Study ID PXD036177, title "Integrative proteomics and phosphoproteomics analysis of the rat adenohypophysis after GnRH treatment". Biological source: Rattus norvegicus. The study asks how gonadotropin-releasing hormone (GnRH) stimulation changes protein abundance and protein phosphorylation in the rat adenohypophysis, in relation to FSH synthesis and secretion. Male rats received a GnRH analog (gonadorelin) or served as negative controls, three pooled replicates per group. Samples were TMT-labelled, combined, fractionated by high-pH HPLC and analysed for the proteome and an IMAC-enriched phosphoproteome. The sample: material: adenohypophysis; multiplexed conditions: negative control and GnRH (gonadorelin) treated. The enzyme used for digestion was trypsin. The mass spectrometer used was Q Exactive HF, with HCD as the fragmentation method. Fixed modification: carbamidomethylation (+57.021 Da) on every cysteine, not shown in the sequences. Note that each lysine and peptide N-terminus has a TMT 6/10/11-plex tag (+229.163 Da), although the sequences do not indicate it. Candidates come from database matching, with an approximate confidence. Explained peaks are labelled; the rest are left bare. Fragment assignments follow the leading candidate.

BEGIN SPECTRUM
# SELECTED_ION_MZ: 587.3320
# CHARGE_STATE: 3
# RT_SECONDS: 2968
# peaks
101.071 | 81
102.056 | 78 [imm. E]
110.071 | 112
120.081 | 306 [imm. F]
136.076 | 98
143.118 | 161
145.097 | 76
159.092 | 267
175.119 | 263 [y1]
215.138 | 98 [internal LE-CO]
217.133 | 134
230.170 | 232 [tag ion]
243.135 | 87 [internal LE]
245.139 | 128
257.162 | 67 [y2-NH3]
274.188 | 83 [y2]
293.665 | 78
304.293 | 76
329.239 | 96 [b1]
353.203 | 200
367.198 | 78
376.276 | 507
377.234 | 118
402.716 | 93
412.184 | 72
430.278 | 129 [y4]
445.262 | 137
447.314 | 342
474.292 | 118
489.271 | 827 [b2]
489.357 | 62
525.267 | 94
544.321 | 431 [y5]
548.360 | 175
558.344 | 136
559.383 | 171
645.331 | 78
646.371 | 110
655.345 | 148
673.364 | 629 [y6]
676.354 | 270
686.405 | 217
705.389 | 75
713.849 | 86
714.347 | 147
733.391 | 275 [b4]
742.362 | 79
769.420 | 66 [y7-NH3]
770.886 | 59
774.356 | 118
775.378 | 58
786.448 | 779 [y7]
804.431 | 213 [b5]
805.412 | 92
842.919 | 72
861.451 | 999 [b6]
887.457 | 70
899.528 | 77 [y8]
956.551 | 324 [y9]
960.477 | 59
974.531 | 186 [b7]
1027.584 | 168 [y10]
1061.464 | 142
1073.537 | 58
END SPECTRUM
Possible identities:
- VCPFAGILENGVVR: 99%
Share of listed intensity explained: 54%
Bond coverage: 11 of 13
Source protein: Beta-2-glycoprotein 1 (Apoh, P26644)
Protein positions: 35-48
Organism: Rattus norvegicus
Observed mass: 1758.974 Da